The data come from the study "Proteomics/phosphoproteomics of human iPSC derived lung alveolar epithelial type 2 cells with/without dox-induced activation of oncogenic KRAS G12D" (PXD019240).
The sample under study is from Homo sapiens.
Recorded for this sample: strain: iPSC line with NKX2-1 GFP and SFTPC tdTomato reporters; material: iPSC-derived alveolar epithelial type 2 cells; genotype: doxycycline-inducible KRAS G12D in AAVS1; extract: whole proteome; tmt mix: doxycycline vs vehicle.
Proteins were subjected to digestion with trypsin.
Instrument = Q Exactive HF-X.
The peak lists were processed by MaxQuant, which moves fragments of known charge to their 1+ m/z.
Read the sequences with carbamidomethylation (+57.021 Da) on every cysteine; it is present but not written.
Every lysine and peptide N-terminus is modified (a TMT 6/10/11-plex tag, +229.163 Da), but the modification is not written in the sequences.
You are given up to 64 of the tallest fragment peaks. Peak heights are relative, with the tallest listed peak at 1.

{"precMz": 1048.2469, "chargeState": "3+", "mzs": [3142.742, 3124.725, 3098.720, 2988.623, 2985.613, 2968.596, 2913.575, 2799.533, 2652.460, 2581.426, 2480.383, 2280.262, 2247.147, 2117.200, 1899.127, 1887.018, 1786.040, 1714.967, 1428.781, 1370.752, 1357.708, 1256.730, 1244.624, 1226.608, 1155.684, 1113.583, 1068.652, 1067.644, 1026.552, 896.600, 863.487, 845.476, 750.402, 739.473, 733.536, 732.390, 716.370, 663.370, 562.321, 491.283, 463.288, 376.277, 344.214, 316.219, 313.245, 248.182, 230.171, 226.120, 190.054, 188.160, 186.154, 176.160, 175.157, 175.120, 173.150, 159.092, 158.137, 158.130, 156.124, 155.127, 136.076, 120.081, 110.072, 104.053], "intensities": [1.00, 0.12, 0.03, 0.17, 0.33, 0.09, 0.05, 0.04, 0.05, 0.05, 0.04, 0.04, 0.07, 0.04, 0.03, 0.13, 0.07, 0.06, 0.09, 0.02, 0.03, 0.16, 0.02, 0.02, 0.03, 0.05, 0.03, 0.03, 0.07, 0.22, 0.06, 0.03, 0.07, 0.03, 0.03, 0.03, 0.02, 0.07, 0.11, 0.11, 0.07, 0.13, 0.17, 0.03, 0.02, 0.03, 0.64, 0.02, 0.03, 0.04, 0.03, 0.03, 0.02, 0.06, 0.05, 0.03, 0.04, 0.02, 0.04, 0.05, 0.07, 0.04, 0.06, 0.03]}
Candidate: NFATSLYSMIKGDTSGDYKK
Match probability: 99%
Alternative assignments: none
Molecular formula: C130[13C]16H232N28[15N]4O41S
Calculated monoisotopic mass: 3141.7192 Da
Intensity explained: 73%
Bond coverage: 17 of 19
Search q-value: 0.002
Protein match: Annexin A5 (ANXA5, P08758)
Species: Homo sapiens
Observed mass: 3141.719 Da
Peak labels: 376.28 = y1, 733.54 = y2, 896.60 = y3, 1068.65 = y5, 1155.68 = y6, 1256.73 = y7, 1428.78 = y9, 1786.04 = y10, 1899.13 = y11, 2117.20 = y13, 2280.26 = y14, 2480.38 = y16, 2581.43 = y17, 2652.46 = y18, 2799.53 = y19, 344.21 = b1, 491.28 = b2, 562.32 = b3, 663.37 = b4, 750.40 = b5, 863.49 = b6, 1026.55 = b7, 1113.58 = b8, 1244.62 = b9, 1357.71 = b10, 1714.97 = b11, 1887.02 = b13, 2247.15 = b17, 732.39 = b5-18, 845.48 = b6-18, 1226.61 = b9-18, 316.22 = a1, 463.29 = a2, 3142.74 = precursor, 104.05 = imm. M, 120.08 = imm. F, 136.08 = imm. Y, 230.17 = intact tag